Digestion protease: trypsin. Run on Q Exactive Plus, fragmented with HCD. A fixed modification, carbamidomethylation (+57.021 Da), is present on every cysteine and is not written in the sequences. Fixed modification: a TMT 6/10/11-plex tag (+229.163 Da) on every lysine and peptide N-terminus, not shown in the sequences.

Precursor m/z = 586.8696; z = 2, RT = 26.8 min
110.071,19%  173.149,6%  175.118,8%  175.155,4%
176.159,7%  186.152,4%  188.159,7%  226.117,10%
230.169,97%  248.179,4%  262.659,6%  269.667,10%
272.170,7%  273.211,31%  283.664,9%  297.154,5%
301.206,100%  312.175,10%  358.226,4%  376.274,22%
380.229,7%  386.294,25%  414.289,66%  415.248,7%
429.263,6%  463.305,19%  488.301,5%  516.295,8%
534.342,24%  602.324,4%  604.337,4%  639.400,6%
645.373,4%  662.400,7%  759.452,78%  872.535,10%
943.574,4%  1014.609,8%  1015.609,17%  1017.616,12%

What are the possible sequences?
{"ALPQASK": "99%"}

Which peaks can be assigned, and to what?
226.117 PQ internal
230.169 whole tag
273.211 a1
297.154 PQA internal
301.206 b1
376.274 y1
380.229 y5²⁺
386.294 a2
414.289 b2
463.305 y2
534.342 y3
639.400 b4
645.373 y4-NH3
662.400 y4
759.452 y5
872.535 y6

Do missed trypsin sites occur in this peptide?
Zero missed sites.

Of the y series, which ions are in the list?
y1, y2, y3, y4, y5 and y6.